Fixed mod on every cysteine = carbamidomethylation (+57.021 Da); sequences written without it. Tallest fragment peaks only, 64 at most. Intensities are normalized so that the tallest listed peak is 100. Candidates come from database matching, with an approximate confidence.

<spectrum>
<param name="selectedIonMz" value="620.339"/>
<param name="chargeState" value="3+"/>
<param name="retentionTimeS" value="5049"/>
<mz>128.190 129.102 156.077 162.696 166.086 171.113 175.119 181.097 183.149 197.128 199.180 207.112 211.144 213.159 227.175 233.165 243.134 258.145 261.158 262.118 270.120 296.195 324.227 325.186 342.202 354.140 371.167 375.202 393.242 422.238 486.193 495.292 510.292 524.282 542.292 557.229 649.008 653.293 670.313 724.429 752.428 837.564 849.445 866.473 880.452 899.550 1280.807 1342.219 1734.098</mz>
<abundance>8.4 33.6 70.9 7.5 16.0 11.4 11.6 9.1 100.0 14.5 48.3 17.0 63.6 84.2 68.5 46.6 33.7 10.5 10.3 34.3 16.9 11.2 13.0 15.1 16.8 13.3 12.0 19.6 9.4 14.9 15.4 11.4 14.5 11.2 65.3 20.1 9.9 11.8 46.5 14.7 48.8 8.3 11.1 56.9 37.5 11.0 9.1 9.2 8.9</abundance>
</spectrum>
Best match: KEGGLGPINIPLLADTNH, almost certain
Chemical formula: C82H135N23O26
Matched intensity: 40%
Backbone bonds with an ion: 11 of 17
Precursor neutral mass: 1857.995 Da
Peptide ends: one end was not made by the enzyme
Order not shown by the fragments: K1-E2, G3-G6, P7-I8, P11-L12
Fragment annotation: y1 (156.077), b2 (258.145), y2 (270.120), internal IPL (324.227), internal PIN (325.186), y3-NH3 (354.140), y3 (371.167), y4 (486.193), internal PLLAD (510.292), b6-H2O (524.282), b6 (542.292), y5 (557.229), y6-NH3 (653.293), y6 (670.313), a8 (724.429), b8 (752.428), b9-NH3 (849.445), b9 (866.473), y8 (880.452)

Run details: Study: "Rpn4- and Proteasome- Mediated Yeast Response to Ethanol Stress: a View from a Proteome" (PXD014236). Taxonomy: Saccharomyces cerevisiae. Protease used: trypsin. For these measurements the instrument was Q Exactive HF.